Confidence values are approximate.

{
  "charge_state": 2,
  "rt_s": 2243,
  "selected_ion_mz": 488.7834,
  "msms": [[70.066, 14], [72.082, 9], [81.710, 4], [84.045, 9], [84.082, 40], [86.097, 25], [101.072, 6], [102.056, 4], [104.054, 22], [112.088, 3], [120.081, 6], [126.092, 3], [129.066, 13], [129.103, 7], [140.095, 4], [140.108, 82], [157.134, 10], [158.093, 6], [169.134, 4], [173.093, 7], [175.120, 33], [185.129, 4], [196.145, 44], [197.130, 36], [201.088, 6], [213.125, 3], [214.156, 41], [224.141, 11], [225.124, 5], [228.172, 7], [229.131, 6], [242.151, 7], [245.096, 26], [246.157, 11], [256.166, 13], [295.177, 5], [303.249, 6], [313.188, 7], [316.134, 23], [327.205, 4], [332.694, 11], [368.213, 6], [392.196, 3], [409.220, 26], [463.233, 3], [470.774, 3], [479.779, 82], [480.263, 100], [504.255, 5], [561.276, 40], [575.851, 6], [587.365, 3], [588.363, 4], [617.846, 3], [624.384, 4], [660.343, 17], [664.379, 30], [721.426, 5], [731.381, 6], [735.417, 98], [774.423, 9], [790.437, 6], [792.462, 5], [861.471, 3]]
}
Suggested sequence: QIAK(prop)AYAR
Estimated confidence: 90%
PTMs: propionylation on K4; Molecular formula: C44H73N13O12; Error: +2.1 ppm; Explained intensity: 54%; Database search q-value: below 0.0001; Taxon: Homo sapiens; Order taken from the database: Q1-I2
Peak identities: 480.263 [y4], 735.417 [y6], 479.779 [parent-H2O++], 214.156 [a2], 175.120 [y1], 664.379 [y5], 409.220 [y3], 86.097 [Imm-L/I], 256.166 [AK(prop) internal], 246.157 [y2], 332.694 [y5++], 224.141 [b2-H2O], 157.134 [IA-CO internal], 84.045 [Imm-Q-NH3], 313.188 [b3], 228.172 [AK(prop)-CO internal], 242.151 [b2], 101.072 [a1], 368.213 [y6++], 158.093 [y1-NH3], 229.131 [y2-NH3], 295.177 [b3-H2O], 225.124 [b2-NH3], 327.205 [AK(prop)A internal], 185.129 [IA internal], 112.088 [Imm-R-NH3], 463.233 [y4-NH3], 392.196 [y3-NH3]

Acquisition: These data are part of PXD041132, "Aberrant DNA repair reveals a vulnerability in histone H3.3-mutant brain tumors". organism=Homo sapiens. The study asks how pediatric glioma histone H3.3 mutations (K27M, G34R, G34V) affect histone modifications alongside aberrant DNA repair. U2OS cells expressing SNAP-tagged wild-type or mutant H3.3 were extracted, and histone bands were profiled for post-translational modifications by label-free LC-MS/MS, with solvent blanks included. Conditions of this sample: strain: U2OS; material: cells (histone gel bands from total extract). The protein sample was treated with trypsin for digestion. Instrument and fragmentation method: Q Exactive HF, HCD.